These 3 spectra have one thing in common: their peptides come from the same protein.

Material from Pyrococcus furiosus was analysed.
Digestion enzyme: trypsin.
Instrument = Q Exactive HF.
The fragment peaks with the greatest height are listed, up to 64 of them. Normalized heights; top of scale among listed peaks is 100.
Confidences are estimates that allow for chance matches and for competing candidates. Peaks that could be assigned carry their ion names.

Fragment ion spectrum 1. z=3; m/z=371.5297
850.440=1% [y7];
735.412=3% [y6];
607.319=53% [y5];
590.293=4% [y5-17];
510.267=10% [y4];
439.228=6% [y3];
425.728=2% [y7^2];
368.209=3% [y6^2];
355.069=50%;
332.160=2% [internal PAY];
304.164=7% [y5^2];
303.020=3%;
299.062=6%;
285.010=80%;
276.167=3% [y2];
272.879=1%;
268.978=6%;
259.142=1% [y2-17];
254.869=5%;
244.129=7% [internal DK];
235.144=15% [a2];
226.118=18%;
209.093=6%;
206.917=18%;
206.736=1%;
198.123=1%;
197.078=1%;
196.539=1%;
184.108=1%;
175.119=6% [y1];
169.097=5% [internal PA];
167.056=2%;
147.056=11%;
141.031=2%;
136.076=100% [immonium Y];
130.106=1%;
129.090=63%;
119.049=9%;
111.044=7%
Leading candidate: YVDKPAYTR, firm

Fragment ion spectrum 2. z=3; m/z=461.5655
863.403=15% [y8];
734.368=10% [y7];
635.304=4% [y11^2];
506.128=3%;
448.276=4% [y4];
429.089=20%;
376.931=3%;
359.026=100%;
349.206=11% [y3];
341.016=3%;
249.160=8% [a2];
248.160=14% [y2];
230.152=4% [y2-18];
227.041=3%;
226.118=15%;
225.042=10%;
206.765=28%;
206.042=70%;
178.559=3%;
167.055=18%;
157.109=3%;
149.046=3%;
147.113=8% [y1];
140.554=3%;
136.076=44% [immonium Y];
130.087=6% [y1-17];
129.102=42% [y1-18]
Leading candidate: IYDKEGNDVTTK, firm

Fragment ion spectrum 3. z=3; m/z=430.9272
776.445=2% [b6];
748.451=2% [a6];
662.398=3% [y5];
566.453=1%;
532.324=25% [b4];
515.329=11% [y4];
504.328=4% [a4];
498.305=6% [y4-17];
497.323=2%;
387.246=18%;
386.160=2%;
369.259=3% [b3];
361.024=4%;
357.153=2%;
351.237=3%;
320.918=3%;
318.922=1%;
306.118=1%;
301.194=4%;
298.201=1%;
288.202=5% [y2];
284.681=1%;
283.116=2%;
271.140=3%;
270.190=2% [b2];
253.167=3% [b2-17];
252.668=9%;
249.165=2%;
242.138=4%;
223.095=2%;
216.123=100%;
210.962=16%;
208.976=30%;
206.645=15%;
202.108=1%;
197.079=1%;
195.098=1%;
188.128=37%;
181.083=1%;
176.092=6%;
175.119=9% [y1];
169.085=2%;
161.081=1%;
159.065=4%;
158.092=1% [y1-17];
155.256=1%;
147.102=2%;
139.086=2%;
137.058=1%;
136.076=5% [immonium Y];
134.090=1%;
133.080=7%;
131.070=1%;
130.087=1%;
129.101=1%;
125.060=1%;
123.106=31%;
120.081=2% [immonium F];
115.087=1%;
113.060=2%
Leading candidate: IRVYPFQVLR, firm

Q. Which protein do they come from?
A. Large ribosomal subunit protein uL16 (rpl10e, Q9UWP5).

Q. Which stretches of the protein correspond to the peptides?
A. YVDKPAYTR (11-19), IRVYPFQVLR (86-95), IYDKEGNDVTTK (164-175).

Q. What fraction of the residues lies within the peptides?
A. 31 of 181 residues; coverage 17%.